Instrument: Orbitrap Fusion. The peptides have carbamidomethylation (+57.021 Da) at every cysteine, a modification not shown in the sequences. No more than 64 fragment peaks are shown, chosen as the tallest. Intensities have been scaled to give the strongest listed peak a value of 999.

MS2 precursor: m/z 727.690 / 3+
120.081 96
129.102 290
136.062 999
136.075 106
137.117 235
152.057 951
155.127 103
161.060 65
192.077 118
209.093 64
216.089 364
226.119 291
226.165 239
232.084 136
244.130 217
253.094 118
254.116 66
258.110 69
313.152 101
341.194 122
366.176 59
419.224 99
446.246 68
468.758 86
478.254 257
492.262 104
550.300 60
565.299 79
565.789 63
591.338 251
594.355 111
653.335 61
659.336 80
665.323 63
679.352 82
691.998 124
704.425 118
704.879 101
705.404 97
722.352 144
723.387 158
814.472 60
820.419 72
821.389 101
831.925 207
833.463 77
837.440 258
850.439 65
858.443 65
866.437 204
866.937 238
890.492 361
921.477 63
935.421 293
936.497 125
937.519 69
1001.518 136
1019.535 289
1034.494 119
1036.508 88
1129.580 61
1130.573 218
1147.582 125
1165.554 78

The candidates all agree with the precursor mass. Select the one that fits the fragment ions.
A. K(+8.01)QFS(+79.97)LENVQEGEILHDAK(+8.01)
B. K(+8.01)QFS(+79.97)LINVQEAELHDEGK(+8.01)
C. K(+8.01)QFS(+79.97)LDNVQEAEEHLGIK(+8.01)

Pick A, K(+8.01)QFS(+79.97)LENVQEGEILHDAK(+8.01). b and y ions matched in the spectrum: 13 for A, 2 for B and 3 for C.

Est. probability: 0.99
Assignments: immonium F = 120.081; y1-H2O = 137.117; y1 = 155.127; y2 = 226.165; y3 = 341.194; int(LHD) = 366.176; b7-H3PO4++ = 419.224; b8-H3PO4++ = 468.758; y4 = 478.254; y10-H2O++ = 565.299; y10-NH3++ = 565.789; y5 = 591.338; b5-H3PO4 = 594.355; y6 = 704.425; b6-H3PO4 = 723.387; b6 = 821.389; y7 = 833.463; b7-H3PO4 = 837.440; y8 = 890.492; b7 = 935.421; b8-H3PO4 = 936.497; y9-H2O = 1001.518; y9 = 1019.535; b8 = 1034.494; y10-H2O = 1129.580; y10-NH3 = 1130.573; y10 = 1147.582